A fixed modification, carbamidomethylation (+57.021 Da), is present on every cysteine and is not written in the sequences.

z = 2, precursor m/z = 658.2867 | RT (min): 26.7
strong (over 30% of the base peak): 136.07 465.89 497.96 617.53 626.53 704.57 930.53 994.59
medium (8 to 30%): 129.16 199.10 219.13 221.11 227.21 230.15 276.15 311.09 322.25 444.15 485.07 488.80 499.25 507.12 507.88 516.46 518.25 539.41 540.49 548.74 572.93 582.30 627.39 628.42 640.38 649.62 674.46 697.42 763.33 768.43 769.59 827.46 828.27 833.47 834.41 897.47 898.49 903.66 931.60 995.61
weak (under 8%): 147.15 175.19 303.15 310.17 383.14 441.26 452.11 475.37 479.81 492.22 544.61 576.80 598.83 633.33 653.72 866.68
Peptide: YGTPEADM(+15.99)IM(+15.99)R
How sure: high
Precursor error: +0.3 ppm
Matched intensity: 28%
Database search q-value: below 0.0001
Protein match: Uncharacterized protein (TGME49_246720, A0A125YIW9)
Position in protein: 73-83
Observed mass: 1314.559 Da
Residues the ladder does not order: M8-M10
Interpreted peaks:
175.19 → y1
221.11 → b2
322.25 → y2 or b3
497.96 → y8^2
576.80 → y10^2
582.30 → y4
649.62 → p-H2O^2
697.42 → y5
768.43 → y6
769.59 → y6+i
897.47 → y7
994.59 → y8
995.61 → y8+i

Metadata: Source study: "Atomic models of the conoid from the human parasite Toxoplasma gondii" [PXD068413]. The biological source of the sample is Toxoplasma gondii. Digestion was done with trypsin. The mass spectrometer was Orbitrap Eclipse. Fragment m/z values are accurate only to about 0.5.